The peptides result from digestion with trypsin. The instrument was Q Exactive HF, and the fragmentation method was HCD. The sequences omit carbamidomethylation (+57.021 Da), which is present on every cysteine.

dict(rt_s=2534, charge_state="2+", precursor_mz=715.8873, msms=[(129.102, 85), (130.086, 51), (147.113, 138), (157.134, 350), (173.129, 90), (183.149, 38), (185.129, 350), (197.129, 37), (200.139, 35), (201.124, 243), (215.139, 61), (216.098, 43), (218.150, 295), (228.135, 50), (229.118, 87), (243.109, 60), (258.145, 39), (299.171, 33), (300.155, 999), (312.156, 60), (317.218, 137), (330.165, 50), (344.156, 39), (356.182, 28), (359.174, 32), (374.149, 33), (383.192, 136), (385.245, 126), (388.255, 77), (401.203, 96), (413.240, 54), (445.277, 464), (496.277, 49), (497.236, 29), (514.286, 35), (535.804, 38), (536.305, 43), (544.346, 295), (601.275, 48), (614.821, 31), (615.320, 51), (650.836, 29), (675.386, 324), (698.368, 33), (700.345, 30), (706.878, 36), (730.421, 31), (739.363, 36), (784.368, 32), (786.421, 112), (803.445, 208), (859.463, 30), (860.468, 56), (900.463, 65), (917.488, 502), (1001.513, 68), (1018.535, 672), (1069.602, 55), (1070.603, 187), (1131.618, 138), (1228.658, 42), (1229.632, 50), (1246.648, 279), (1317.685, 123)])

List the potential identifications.
IADLTNQMVGAVAK (very high, 99%)

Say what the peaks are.
147.113: y1+ +K
218.150: y2+ +A
317.218: y3+ +V
388.255: y4+ +A
445.277: y5+ +G
544.346: y6+ +V
675.386: y7+ +M
803.445: y8+ +Q
917.488: y9+ +N
1018.535: y10+ +T
1131.618: y11+ +L
1246.648: y12+ +D
1317.685: y13+ +A
185.129: b2+ +IA
300.155: b3+ +D
413.240: b4+ +L
514.286: b5+ +T
129.102: y1-H2O+
130.086: y1-NH3+
200.139: y2-H2O+
201.124: y2-NH3+
786.421: y8-NH3+
900.463: y9-NH3+
1001.513: y10-NH3+
614.821: y12-H2O++
615.320: y12-NH3++
650.836: y13-NH3++
496.277: b5-H2O+
739.363: b7-NH3+
157.134: a2+
385.245: a4+
706.878: p-H2O++
197.129: internal-LT-H2O
215.139: internal-LT
216.098: internal-TN
228.135: internal-VGA
229.118: internal-DL
243.109: internal-NQ
299.171: internal-GAVA
312.156: internal-DLT-H2O
330.165: internal-DLT
344.156: internal-TNQ
359.174: internal-QMV
374.149: internal-NQM
401.203: internal-ADLT
Further peaks fit a co-eluting peptide: SLGTPIEAVAQSVR (2+), giving b3+ 258.145, b7+ 698.368, y7+ 730.421, y8+ 859.463, y10+ 1069.602